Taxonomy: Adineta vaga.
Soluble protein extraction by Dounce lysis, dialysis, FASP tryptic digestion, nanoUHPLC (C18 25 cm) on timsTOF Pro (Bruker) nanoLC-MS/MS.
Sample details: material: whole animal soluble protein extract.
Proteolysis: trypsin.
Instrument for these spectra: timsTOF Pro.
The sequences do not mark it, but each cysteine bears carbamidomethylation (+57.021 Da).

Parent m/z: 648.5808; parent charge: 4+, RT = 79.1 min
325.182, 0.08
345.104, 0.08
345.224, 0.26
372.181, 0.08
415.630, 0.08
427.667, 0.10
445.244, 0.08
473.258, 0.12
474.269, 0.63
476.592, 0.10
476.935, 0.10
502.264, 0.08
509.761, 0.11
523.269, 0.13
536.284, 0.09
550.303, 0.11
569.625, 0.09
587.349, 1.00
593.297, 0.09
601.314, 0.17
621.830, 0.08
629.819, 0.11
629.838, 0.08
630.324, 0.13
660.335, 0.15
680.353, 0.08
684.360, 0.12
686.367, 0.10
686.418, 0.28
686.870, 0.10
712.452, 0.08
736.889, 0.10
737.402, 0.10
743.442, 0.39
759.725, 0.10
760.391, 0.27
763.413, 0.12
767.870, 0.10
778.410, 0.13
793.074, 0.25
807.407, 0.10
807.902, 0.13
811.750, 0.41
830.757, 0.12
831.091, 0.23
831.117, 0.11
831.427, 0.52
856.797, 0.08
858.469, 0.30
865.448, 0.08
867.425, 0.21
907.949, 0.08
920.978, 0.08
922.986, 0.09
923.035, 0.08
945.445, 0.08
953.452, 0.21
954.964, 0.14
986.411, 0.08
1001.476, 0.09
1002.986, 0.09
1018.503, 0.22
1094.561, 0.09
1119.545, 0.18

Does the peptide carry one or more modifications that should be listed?
Yes, it is modified: deamidation on N17.

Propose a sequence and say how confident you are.
TGGVLDAHLVMHQLTCN[Deamidated]GVLEGIR
Certainty: 99%
Next best: -

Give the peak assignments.
345.224 y3, 474.269 y4, 587.349 y5, 686.418 y6, 743.442 y7, 858.469 y8, 1018.503 y9, 509.761 y9^2, 1119.545 y10, 920.978 y16^2, 759.725 y20^3, 811.750 y22^3, 830.757 y23^3, 1094.561 b11, 680.353 b13^2, 736.889 b14^2, 867.425 b16^2, 953.452 b18^2, 1002.986 b19^2, 1001.476 y9-17, 473.258 b10-18^2, 778.410 b15-18^2, 831.091 y23^3 M+1, 831.427 y23^3 M+2

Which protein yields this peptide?
Myosin motor domain-containing protein (XAT740_LOCUS54168, A0A816ED03, Adineta ricciae), residues 325 to 348; the same sequence is also encoded elsewhere (other genes: 9).

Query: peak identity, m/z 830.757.
The peak at m/z 830.757 comes from y23^3, that is, the last 23 residues (GGVLDAHLVMHQLTCNGVLEGIR), charge 3+.

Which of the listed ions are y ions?
y3, y4, y5, y6, y7, y8, y9, y10, y16, y20, y22 and y23.

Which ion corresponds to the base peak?
Assignment for m/z 587.349: y5, i.e. the last 5 residues (LEGIR), charge 1+.